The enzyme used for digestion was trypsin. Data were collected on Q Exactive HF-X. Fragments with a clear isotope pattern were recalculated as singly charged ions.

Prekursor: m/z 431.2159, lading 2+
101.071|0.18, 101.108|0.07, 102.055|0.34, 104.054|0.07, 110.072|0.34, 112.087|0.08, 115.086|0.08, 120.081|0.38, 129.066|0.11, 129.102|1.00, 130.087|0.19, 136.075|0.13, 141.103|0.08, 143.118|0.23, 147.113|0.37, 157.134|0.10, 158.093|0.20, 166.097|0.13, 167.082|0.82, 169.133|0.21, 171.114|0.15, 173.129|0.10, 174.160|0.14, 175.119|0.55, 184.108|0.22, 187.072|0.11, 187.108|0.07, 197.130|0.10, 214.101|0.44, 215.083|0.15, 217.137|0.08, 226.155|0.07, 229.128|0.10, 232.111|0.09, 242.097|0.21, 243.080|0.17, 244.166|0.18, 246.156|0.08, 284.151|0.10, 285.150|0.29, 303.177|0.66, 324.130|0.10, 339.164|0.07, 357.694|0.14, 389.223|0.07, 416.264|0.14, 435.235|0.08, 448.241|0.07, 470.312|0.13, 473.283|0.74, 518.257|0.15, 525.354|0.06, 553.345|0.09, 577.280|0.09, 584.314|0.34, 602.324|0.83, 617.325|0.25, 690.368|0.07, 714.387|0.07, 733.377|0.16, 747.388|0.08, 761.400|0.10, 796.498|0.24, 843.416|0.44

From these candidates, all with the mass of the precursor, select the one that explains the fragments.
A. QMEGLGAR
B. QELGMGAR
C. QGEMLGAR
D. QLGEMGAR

Best fit: A
Count of matched b and y ions: 7 for A, 4 for B, 5 for C and 4 for D.

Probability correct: 0.99
Ion assignments: [(101.071, "a1"), (102.055, "Imm-E"), (104.054, "Imm-M"), (112.087, "Imm-R-NH3"), (158.093, "y1-NH3"), (175.119, "y1"), (229.128, "y2-NH3"), (232.111, "a2"), (242.097, "b2-H2O"), (243.080, "b2-NH3"), (246.156, "y2"), (303.177, "y3"), (416.264, "y4"), (473.283, "y5"), (584.314, "y6-H2O"), (602.324, "y6"), (733.377, "y7")]